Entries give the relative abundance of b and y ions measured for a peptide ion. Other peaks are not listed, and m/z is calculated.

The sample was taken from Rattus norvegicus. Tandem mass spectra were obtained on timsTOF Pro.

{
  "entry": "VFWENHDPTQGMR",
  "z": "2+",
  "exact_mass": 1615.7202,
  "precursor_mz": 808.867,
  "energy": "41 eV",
  "data": {"306.1594": [23, "y2"], "433.2234": [19, "b3"], "491.2395": [24, "y4"], "562.2660": [37, "b4"], "592.2872": [9, "y5"], "676.3090": [33, "b5"], "689.3399": [100, "y6"], "804.3669": [50, "y7"], "813.3679": [39, "b6"], "928.3948": [43, "b7"], "941.4258": [63, "y8"], "1025.4475": [11, "b8"], "1055.4688": [39, "y9"], "1184.5114": [33, "y10"], "1311.5753": [4, "b11"], "1370.5906": [34, "y11"], "1442.6157": [6, "b12"]}
}

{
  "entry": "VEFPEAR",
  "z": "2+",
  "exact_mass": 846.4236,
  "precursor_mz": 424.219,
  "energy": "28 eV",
  "data": {"229.1183": [43, "b2"], "246.1561": [48, "y2"], "375.1987": [44, "y3"], "472.2514": [100, "y4"], "619.3198": [55, "y5"], "748.3624": [84, "y6"]}
}

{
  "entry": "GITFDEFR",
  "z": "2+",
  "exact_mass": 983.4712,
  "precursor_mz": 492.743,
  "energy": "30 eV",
  "data": {"322.1874": [100, "y2"], "451.2299": [23, "y3"], "566.2569": [58, "y4"], "713.3253": [59, "y5"], "814.3730": [62, "y6"]}
}

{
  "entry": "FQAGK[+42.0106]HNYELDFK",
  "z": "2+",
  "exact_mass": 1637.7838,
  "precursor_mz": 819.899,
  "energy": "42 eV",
  "data": {"276.1343": [63, "b2"], "294.1812": [100, "y2"], "347.1714": [16, "b3"], "404.1928": [15, "b4"], "409.2082": [45, "y3"], "522.2922": [34, "y4"], "574.2984": [32, "b5"], "651.3348": [27, "y5"], "711.3573": [24, "b6"], "814.3981": [33, "y6"], "825.4002": [30, "b7"], "928.4411": [17, "y7"], "988.4636": [10, "b8"], "1065.5000": [30, "y8"], "1117.5061": [14, "b9"], "1230.5902": [5, "b10"], "1235.6055": [9, "y9"], "1292.6270": [27, "y10"], "1345.6172": [24, "b11"], "1363.6641": [26, "y11"], "1492.6855": [20, "b12"]}
}

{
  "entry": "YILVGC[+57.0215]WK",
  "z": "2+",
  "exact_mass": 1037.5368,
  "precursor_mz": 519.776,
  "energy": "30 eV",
  "data": {"277.1547": [100, "b2"], "333.1921": [46, "y2"], "390.2387": [32, "b3"], "493.2228": [38, "y3"], "550.2442": [35, "y4"], "649.3126": [42, "y5"], "762.3967": [73, "y6"], "875.4808": [18, "y7"]}
}